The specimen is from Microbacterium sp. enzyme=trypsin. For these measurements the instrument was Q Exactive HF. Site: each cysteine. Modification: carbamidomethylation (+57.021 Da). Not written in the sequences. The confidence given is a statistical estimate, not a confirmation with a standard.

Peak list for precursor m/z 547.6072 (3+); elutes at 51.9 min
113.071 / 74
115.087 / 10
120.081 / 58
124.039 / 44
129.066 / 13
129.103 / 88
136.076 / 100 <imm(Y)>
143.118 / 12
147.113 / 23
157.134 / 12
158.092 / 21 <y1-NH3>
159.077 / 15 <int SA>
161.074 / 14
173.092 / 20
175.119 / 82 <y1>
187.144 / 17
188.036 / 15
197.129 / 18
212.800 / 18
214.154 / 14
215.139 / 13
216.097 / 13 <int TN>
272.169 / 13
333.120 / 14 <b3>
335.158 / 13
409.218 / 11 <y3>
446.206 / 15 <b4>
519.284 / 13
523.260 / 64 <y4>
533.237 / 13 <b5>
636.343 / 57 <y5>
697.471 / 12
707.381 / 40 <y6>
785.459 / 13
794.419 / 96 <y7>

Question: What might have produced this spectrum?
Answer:
#1 GM[+15.9949]QISTNVSALNAYR [99%]

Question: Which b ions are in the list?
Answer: b3, b4 and b5.

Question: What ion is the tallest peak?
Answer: m/z 136.076 is labelled imm(Y), which refers to the immonium ion of tyrosine.

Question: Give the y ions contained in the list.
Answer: y1, y3, y4, y5, y6 and y7.